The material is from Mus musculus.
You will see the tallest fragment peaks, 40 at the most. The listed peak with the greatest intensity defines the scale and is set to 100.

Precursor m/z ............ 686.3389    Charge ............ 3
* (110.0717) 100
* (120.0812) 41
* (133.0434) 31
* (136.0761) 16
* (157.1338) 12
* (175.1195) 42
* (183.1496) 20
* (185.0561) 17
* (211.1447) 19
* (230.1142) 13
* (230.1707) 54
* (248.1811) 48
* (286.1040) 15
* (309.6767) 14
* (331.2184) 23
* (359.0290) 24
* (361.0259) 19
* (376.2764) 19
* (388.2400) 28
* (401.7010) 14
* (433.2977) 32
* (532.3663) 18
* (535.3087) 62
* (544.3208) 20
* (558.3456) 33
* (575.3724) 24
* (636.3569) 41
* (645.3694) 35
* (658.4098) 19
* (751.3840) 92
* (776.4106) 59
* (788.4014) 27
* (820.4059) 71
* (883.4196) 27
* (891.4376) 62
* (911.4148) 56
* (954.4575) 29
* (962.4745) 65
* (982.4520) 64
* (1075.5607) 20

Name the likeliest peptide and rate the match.
(tmt)-GTFTDC(cam)ALAN(deam)MTQQIR (0.99)

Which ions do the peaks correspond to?
175.12 [y1]; 544.32 [y4]; 645.37 [y5]; 776.41 [y6]; 891.44 [y7]; 962.47 [y8]; 1075.56 [y9]; 388.24 [b2]; 535.31 [b3]; 636.36 [b4]; 751.38 [b5]; 911.41 [b6]; 982.45 [b7]; 883.42 [a6]; 954.46 [a7]; 230.11 [int(TQ)]; 120.08 [imm(F)]; 133.04 [imm(C(cam))]; 230.17 [intact tag]

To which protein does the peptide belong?
Collagen alpha-2(VI) chain (Col6a2, Q02788), residues 146 to 161.

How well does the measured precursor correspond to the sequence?
The deviation from the calculated m/z of 686.3380 is +1.4 ppm.

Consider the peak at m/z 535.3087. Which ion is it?
The peak at m/z 535.3087 is the ion b3, which here means the first 3 residues (GTF), charge 1+.